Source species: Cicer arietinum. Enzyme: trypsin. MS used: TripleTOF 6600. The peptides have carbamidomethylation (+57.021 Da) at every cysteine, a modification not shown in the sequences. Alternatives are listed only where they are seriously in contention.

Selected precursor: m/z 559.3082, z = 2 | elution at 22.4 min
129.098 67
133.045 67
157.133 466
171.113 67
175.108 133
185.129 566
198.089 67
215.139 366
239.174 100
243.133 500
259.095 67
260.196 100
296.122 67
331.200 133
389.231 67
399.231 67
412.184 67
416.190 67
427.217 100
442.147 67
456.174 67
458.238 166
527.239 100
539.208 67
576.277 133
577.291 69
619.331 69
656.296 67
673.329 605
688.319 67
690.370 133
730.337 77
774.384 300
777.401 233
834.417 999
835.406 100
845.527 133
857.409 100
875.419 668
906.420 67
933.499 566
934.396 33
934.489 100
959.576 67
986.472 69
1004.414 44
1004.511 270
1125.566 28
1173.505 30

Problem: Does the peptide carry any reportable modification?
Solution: Modifications to report: none.

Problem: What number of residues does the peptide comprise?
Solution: Length: 11 residues.

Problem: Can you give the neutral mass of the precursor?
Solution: Mass (neutral) 1116.602 Da, computed as (m/z − 1.00728) × 2.

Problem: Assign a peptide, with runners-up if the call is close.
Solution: IAVGSAETELK (0.99)

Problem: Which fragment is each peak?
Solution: y2 260.196 | y5 619.331 | y6 690.370 | y7 777.401 | y8 834.417 | y9 933.499 | y10 1004.511 | b2 185.129 | y6-17 673.329 | y9-18^2+ 458.238 | a2 157.133 | int(AV) 171.113 | int(EL-28) 215.139 | int(EL) 243.133